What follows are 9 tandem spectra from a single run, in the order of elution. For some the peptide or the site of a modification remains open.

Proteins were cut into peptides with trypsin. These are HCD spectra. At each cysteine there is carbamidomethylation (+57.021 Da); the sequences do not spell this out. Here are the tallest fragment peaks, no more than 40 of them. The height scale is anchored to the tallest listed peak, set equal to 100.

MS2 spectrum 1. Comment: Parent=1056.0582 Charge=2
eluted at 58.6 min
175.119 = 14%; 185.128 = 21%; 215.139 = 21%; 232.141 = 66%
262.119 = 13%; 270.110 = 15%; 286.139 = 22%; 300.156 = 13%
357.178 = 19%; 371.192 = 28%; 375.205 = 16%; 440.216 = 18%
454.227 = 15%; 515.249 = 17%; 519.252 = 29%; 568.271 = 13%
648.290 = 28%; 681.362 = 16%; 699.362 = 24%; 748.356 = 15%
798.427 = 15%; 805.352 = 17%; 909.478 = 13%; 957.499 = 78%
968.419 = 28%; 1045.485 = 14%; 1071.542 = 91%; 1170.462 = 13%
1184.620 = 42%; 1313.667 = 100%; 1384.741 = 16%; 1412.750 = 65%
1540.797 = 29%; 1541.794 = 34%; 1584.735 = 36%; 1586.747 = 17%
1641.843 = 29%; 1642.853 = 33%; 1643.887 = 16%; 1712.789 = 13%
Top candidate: IAVDATQVEINPLVETADGR, probability 99%
Calculated mass: 2110.0906 Da
Matched intensity: 69%
Cleavages seen: 12 of 19
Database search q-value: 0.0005
Precursor neutral mass: 2110.102 Da
Interpreted peaks:
175.119 = 14% (y1); 185.128 = 21% (b2); 215.139 = 21% (unknown); 232.141 = 66% (y2)
262.119 = 13% (unknown); 270.110 = 15% (unknown); 286.139 = 22% (internal-AVD); 300.156 = 13% (unknown)
357.178 = 19% (internal-QVE); 371.192 = 28% (unknown); 375.205 = 16% (unknown); 440.216 = 18% (unknown)
454.227 = 15% (internal-EINP); 515.249 = 17% (unknown); 519.252 = 29% (y5); 568.271 = 13% (unknown)
648.290 = 28% (y6); 681.362 = 16% (b7-18); 699.362 = 24% (b7); 748.356 = 15% (unknown)
798.427 = 15% (b8); 805.352 = 17% (unknown); 909.478 = 13% (unknown); 957.499 = 78% (y9)
968.419 = 28% (unknown); 1045.485 = 14% (unknown); 1071.542 = 91% (y10); 1170.462 = 13% (unknown)
1184.620 = 42% (y11); 1313.667 = 100% (y12); 1384.741 = 16% (unknown); 1412.750 = 65% (y13)
1540.797 = 29% (y14); 1541.794 = 34% (y14 M+1); 1584.735 = 36% (unknown); 1586.747 = 17% (unknown)
1641.843 = 29% (y15); 1642.853 = 33% (y15 M+1); 1643.887 = 16% (unknown); 1712.789 = 13% (unknown)

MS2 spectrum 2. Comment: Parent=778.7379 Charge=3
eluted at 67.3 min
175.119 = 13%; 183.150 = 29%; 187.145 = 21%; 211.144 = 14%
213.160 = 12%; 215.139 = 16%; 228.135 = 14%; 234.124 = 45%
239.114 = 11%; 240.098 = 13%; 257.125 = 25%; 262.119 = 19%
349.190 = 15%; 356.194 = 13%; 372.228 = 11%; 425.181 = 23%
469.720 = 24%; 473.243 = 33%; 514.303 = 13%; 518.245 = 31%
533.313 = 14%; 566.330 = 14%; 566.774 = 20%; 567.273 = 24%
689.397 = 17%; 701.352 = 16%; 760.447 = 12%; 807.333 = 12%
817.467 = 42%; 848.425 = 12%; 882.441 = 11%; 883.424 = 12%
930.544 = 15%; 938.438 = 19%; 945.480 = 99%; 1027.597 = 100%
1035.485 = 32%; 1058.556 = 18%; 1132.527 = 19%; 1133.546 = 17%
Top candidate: NFYGGN(+0.98)GIVGAQQPLGAGVALAMK, probability 80%; else anything else, probability 20%
Precursor neutral mass: 2333.192 Da
Interpreted peaks:
175.119 = 13% (unknown); 183.150 = 29% (unknown); 187.145 = 21% (unknown); 211.144 = 14% (unknown)
213.160 = 12% (unknown); 215.139 = 16% (unknown); 228.135 = 14% (internal-VGA); 234.124 = 45% (a2)
239.114 = 11% (unknown); 240.098 = 13% (unknown); 257.125 = 25% (internal-GAQ); 262.119 = 19% (b2)
349.190 = 15% (y3); 356.194 = 13% (internal-VGAQ); 372.228 = 11% (unknown); 425.181 = 23% (b3)
469.720 = 24% (unknown); 473.243 = 33% (unknown); 514.303 = 13% (y11^2); 518.245 = 31% (unknown)
533.313 = 14% (y5); 566.330 = 14% (unknown); 566.774 = 20% (unknown); 567.273 = 24% (unknown)
689.397 = 17% (y7); 701.352 = 16% (unknown); 760.447 = 12% (y8); 807.333 = 12% (b8-17)
817.467 = 42% (y9); 848.425 = 12% (unknown); 882.441 = 11% (unknown); 883.424 = 12% (unknown)
930.544 = 15% (y10); 938.438 = 19% (unknown); 945.480 = 99% (unknown); 1027.597 = 100% (y11)
1035.485 = 32% (unknown); 1058.556 = 18% (unknown); 1132.527 = 19% (unknown); 1133.546 = 17% (unknown)

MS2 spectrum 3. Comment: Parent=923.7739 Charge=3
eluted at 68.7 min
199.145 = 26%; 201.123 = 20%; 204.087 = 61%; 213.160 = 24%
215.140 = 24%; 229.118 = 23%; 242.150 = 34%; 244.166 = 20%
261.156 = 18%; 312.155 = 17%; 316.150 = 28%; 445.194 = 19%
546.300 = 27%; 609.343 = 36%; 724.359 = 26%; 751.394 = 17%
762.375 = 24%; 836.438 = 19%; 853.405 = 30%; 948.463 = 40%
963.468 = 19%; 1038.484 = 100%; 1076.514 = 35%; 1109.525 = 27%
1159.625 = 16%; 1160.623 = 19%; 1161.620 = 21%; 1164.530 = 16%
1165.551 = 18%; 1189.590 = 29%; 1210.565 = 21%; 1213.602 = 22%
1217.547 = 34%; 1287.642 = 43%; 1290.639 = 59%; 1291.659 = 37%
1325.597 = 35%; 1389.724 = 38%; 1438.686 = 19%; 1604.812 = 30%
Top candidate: VVLDGEECSIDILDTAGQEDYSAIR isolated at M+1, probability 90%
Calculated mass: 2767.2858 Da
Matched intensity: 34%
Cleavages seen: 10 of 24
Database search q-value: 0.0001
Precursor neutral mass: 2768.300 Da (M+1 peak)
Interpreted peaks:
199.145 = 26% (b2); 201.123 = 20% (unknown); 204.087 = 61% (unknown); 213.160 = 24% (unknown)
215.140 = 24% (unknown); 229.118 = 23% (unknown); 242.150 = 34% (unknown); 244.166 = 20% (unknown)
261.156 = 18% (unknown); 312.155 = 17% (unknown); 316.150 = 28% (internal-SID); 445.194 = 19% (unknown)
546.300 = 27% (unknown); 609.343 = 36% (y5); 724.359 = 26% (y6); 751.394 = 17% (unknown)
762.375 = 24% (unknown); 836.438 = 19% (unknown); 853.405 = 30% (y7); 948.463 = 40% (unknown)
963.468 = 19% (y8-18); 1038.484 = 100% (y9); 1076.514 = 35% (unknown); 1109.525 = 27% (y10)
1159.625 = 16% (unknown); 1160.623 = 19% (unknown); 1161.620 = 21% (unknown); 1164.530 = 16% (unknown)
1165.551 = 18% (unknown); 1189.590 = 29% (unknown); 1210.565 = 21% (y11); 1213.602 = 22% (unknown)
1217.547 = 34% (b11); 1287.642 = 43% (unknown); 1290.639 = 59% (unknown); 1291.659 = 37% (unknown)
1325.597 = 35% (y12); 1389.724 = 38% (unknown); 1438.686 = 19% (y13); 1604.812 = 30% (unknown)

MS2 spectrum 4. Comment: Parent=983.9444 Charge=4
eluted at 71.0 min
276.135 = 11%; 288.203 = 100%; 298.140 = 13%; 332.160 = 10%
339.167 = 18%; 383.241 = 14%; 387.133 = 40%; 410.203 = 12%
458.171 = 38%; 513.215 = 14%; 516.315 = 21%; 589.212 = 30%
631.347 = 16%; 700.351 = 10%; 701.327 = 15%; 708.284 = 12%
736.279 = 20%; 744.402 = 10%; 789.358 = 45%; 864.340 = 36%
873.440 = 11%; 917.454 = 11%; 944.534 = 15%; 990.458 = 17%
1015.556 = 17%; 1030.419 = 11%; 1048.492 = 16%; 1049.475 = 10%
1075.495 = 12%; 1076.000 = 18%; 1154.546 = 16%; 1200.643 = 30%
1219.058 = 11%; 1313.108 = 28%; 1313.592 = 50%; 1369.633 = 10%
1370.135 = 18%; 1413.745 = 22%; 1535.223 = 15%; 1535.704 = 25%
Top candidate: CPEAMFQPSFLGMESAGIHETS(-18.01)YNSIM(+15.99)KCDIDIR, probability 10%; else CPEAMFQPSFLGMESAGIHETSYNSIM(+15.99)KCD(-18.01)IDIR, probability 10%; else CPEAMFQPSFLGMESAGIHETSYNS(-18.01)IM(+15.99)KCDIDIR, probability 10%; else CPEAMFQPSFLGMESAGIHE(-18.01)TSYNSIM(+15.99)KCDIDIR, probability 5%; else anything else, probability 65%
The fragments leave the site open.
Precursor neutral mass: 3931.748 Da
Interpreted peaks, taking the likeliest candidate:
276.135 = 11% (internal-FQ); 288.203 = 100% (y2); 298.140 = 13% (internal-PEA); 332.160 = 10% (internal-PSF)
339.167 = 18% (unknown); 383.241 = 14% (unknown); 387.133 = 40% (b3); 410.203 = 12% (unknown)
458.171 = 38% (b4); 513.215 = 14% (unknown); 516.315 = 21% (y4); 589.212 = 30% (b5)
631.347 = 16% (y5); 700.351 = 10% (unknown); 701.327 = 15% (unknown); 708.284 = 12% (a6)
736.279 = 20% (b6); 744.402 = 10% (unknown); 789.358 = 45% (unknown); 864.340 = 36% (b7)
873.440 = 11% (unknown); 917.454 = 11% (unknown); 944.534 = 15% (unknown); 990.458 = 17% (y16^2)
1015.556 = 17% (unknown); 1030.419 = 11% (b9-18); 1048.492 = 16% (y8-18); 1049.475 = 10% (y8-17)
1075.495 = 12% (y18^2); 1076.000 = 18% (y18^2 M+1); 1154.546 = 16% (y20^2); 1200.643 = 30% (unknown)
1219.058 = 11% (y21^2); 1313.108 = 28% (y23^2); 1313.592 = 50% (unknown); 1369.633 = 10% (y24^2)
1370.135 = 18% (y24^2 M+1); 1413.745 = 22% (unknown); 1535.223 = 15% (y27^2); 1535.704 = 25% (unknown)

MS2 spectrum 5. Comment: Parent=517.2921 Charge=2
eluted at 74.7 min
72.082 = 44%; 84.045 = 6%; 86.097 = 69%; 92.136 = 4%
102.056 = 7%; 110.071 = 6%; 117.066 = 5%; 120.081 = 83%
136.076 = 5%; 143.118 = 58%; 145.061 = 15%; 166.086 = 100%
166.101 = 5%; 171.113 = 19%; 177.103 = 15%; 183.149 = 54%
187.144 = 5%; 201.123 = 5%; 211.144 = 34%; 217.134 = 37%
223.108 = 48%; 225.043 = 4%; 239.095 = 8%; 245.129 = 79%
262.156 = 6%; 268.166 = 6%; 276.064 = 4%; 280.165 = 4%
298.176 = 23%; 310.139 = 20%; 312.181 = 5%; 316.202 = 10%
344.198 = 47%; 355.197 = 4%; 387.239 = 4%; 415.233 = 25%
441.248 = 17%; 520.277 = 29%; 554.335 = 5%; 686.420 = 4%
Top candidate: AVPFVPISGF, probability 99%
Calculated mass: 1032.5644 Da
Matched intensity: 90%
Cleavages seen: 7 of 9
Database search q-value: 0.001
Precursor neutral mass: 1032.570 Da
Interpreted peaks:
72.082 = 44% (immonium V); 84.045 = 6% (unknown); 86.097 = 69% (immonium L/I); 92.136 = 4% (unknown)
102.056 = 7% (unknown); 110.071 = 6% (unknown); 117.066 = 5% (internal-SG-28); 120.081 = 83% (immonium F)
136.076 = 5% (unknown); 143.118 = 58% (a2); 145.061 = 15% (internal-SG); 166.086 = 100% (y1)
166.101 = 5% (unknown); 171.113 = 19% (b2); 177.103 = 15% (unknown); 183.149 = 54% (internal-PI-28)
187.144 = 5% (unknown); 201.123 = 5% (internal-IS); 211.144 = 34% (internal-PI); 217.134 = 37% (internal-PF-28)
223.108 = 48% (y2); 225.043 = 4% (unknown); 239.095 = 8% (unknown); 245.129 = 79% (internal-PF)
262.156 = 6% (unknown); 268.166 = 6% (b3); 276.064 = 4% (unknown); 280.165 = 4% (internal-PIS-18)
298.176 = 23% (internal-PIS); 310.139 = 20% (y3); 312.181 = 5% (unknown); 316.202 = 10% (unknown)
344.198 = 47% (internal-VPF); 355.197 = 4% (internal-PISG); 387.239 = 4% (a4); 415.233 = 25% (b4)
441.248 = 17% (internal-PFVP); 520.277 = 29% (y5); 554.335 = 5% (internal-PFVPI); 686.420 = 4% (unknown)

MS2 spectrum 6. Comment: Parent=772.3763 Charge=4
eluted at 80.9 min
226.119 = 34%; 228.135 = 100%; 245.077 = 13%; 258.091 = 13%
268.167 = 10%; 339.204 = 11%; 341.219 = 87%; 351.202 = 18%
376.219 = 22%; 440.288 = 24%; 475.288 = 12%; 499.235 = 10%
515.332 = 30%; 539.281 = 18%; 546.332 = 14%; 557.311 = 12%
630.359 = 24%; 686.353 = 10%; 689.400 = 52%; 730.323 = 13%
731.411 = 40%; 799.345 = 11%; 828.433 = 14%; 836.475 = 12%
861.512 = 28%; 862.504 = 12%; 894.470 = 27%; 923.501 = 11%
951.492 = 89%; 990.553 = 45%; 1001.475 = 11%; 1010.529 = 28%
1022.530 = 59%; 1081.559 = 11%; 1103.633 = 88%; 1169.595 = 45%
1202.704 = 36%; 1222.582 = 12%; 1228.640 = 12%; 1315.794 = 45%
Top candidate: GSSPQCISLAWSQDGQTLFAGYTDNIIR isolated at M+1, probability 90%
Calculated mass: 3084.4611 Da
Matched intensity: 38%
Cleavages seen: 9 of 27
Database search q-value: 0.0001
Precursor neutral mass: 3085.476 Da (M+1 peak)
Interpreted peaks:
226.119 = 34% (unknown); 228.135 = 100% (unknown); 245.077 = 13% (unknown); 258.091 = 13% (unknown)
268.167 = 10% (unknown); 339.204 = 11% (unknown); 341.219 = 87% (internal-NII); 351.202 = 18% (unknown)
376.219 = 22% (unknown); 440.288 = 24% (unknown); 475.288 = 12% (unknown); 499.235 = 10% (internal-PQCI)
515.332 = 30% (y4); 539.281 = 18% (unknown); 546.332 = 14% (unknown); 557.311 = 12% (unknown)
630.359 = 24% (y5); 686.353 = 10% (unknown); 689.400 = 52% (unknown); 730.323 = 13% (b7)
731.411 = 40% (y6); 799.345 = 11% (b8-18); 828.433 = 14% (unknown); 836.475 = 12% (unknown)
861.512 = 28% (unknown); 862.504 = 12% (unknown); 894.470 = 27% (y7); 923.501 = 11% (unknown)
951.492 = 89% (y8); 990.553 = 45% (unknown); 1001.475 = 11% (b10); 1010.529 = 28% (unknown)
1022.530 = 59% (y9); 1081.559 = 11% (unknown); 1103.633 = 88% (unknown); 1169.595 = 45% (y10)
1202.704 = 36% (unknown); 1222.582 = 12% (unknown); 1228.640 = 12% (unknown); 1315.794 = 45% (unknown)

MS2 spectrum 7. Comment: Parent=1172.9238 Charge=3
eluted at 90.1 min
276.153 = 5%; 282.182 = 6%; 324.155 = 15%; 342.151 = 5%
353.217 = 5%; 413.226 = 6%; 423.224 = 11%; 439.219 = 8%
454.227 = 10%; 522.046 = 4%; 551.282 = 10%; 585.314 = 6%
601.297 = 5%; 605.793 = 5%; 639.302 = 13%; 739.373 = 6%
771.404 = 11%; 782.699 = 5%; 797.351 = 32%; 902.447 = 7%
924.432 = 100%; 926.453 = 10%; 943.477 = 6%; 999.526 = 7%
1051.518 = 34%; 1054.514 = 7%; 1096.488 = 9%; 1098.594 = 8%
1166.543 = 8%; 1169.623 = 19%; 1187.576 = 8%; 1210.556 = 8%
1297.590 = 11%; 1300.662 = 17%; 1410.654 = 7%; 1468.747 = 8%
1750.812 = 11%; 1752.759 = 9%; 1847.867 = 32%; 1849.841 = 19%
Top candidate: LLGDPNLEFVAMP(+15.99)ALAPPEVQMDPAMIAEYEK isolated at M+1, probability 80%; else LLGDPNLEFVAM(+15.99)PALAPPEVQMDPAMIAEYEK isolated at M+1, probability 10%
The fragments leave the site open.
Precursor neutral mass: 3515.750 Da (M+1 peak)
Interpreted peaks, taking the likeliest candidate:
276.153 = 5% (y2); 282.182 = 6% (internal-LAP); 324.155 = 15% (internal-PPE); 342.151 = 5% (unknown)
353.217 = 5% (internal-ALAP); 413.226 = 6% (internal-PAMI); 423.224 = 11% (internal-PPEV); 439.219 = 8% (y3)
454.227 = 10% (unknown); 522.046 = 4% (unknown); 551.282 = 10% (internal-PPEVQ); 585.314 = 6% (unknown)
601.297 = 5% (internal-PNLEF); 605.793 = 5% (unknown); 639.302 = 13% (y5); 739.373 = 6% (unknown)
771.404 = 11% (unknown); 782.699 = 5% (unknown); 797.351 = 32% (unknown); 902.447 = 7% (unknown)
924.432 = 100% (y16^2); 926.453 = 10% (unknown); 943.477 = 6% (unknown); 999.526 = 7% (b9)
1051.518 = 34% (y9); 1054.514 = 7% (unknown); 1096.488 = 9% (unknown); 1098.594 = 8% (b10)
1166.543 = 8% (y10); 1169.623 = 19% (b11); 1187.576 = 8% (unknown); 1210.556 = 8% (unknown)
1297.590 = 11% (y11); 1300.662 = 17% (b12); 1410.654 = 7% (unknown); 1468.747 = 8% (unknown)
1750.812 = 11% (y15); 1752.759 = 9% (unknown); 1847.867 = 32% (y16); 1849.841 = 19% (unknown)

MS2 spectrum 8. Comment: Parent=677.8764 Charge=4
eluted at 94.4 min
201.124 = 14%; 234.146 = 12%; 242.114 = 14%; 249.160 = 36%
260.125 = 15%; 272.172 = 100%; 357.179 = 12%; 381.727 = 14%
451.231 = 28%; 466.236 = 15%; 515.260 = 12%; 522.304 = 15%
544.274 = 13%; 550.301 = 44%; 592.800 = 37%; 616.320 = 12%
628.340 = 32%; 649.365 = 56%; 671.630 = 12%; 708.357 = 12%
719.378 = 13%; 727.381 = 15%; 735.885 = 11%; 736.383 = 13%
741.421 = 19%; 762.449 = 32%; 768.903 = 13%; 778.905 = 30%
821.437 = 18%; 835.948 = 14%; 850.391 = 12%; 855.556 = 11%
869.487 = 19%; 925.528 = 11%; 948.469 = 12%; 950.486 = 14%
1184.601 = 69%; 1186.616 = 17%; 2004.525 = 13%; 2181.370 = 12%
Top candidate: YLPPGAQVVLLSATLPHEILEMTSK isolated at M+1, probability 90%
Calculated mass: 2706.4666 Da
Matched intensity: 45%
Cleavages seen: 10 of 24
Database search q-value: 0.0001
Precursor neutral mass: 2707.476 Da (M+1 peak)
Interpreted peaks:
201.124 = 14% (unknown); 234.146 = 12% (y2); 242.114 = 14% (internal-SAT-18); 249.160 = 36% (a2)
260.125 = 15% (internal-SAT); 272.172 = 100% (unknown); 357.179 = 12% (unknown); 381.727 = 14% (unknown)
451.231 = 28% (internal-PPGAQ); 466.236 = 15% (y4); 515.260 = 12% (unknown); 522.304 = 15% (unknown)
544.274 = 13% (y9^2); 550.301 = 44% (internal-PPGAQV); 592.800 = 37% (y10^2); 616.320 = 12% (unknown)
628.340 = 32% (unknown); 649.365 = 56% (unknown); 671.630 = 12% (unknown); 708.357 = 12% (y6)
719.378 = 13% (internal-PHEILE); 727.381 = 15% (b7); 735.885 = 11% (unknown); 736.383 = 13% (unknown)
741.421 = 19% (unknown); 762.449 = 32% (unknown); 768.903 = 13% (unknown); 778.905 = 30% (y14^2)
821.437 = 18% (y7); 835.948 = 14% (unknown); 850.391 = 12% (unknown); 855.556 = 11% (unknown)
869.487 = 19% (unknown); 925.528 = 11% (b9); 948.469 = 12% (unknown); 950.486 = 14% (y8)
1184.601 = 69% (y10); 1186.616 = 17% (unknown); 2004.525 = 13% (unknown); 2181.370 = 12% (unknown)

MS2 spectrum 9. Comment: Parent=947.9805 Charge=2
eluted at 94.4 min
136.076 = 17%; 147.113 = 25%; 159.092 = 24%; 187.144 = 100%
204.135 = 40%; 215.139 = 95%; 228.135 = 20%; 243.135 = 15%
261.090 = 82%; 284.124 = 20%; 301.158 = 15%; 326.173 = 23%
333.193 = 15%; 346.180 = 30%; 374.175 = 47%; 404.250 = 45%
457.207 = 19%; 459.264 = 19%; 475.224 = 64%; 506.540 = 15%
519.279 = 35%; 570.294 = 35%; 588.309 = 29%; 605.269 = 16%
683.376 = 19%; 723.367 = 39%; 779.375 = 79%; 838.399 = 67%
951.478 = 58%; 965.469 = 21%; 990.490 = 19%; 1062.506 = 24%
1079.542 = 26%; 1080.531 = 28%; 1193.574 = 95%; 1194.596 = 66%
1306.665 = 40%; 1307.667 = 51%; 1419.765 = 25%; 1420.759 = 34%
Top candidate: TLMELLNQLDGFDSLGK isolated at M+1, probability 85%; else TLMELLN(+0.98)QLDGFDSLGK, probability 5%
Calculated mass: 1892.9554 Da
Matched intensity: 75%
Cleavages seen: 13 of 16
Precursor neutral mass: 1893.946 Da (M+1 peak)
Interpreted peaks, taking the likeliest candidate:
136.076 = 17% (unknown); 147.113 = 25% (y1); 159.092 = 24% (unknown); 187.144 = 100% (a2)
204.135 = 40% (y2); 215.139 = 95% (b2); 228.135 = 20% (internal-LN); 243.135 = 15% (internal-EL)
261.090 = 82% (internal-ME); 284.124 = 20% (unknown); 301.158 = 15% (unknown); 326.173 = 23% (unknown)
333.193 = 15% (unknown); 346.180 = 30% (b3); 374.175 = 47% (internal-LME); 404.250 = 45% (y4)
457.207 = 19% (b4-18); 459.264 = 19% (unknown); 475.224 = 64% (b4); 506.540 = 15% (unknown)
519.279 = 35% (y5); 570.294 = 35% (b5-18); 588.309 = 29% (b5); 605.269 = 16% (unknown)
683.376 = 19% (b6-18); 723.367 = 39% (y7); 779.375 = 79% (unknown); 838.399 = 67% (y8)
951.478 = 58% (y9); 965.469 = 21% (unknown); 990.490 = 19% (unknown); 1062.506 = 24% (y10-17)
1079.542 = 26% (y10); 1080.531 = 28% (unknown); 1193.574 = 95% (y11); 1194.596 = 66% (unknown)
1306.665 = 40% (y12); 1307.667 = 51% (y12 M+1); 1419.765 = 25% (y13); 1420.759 = 34% (y13 M+1)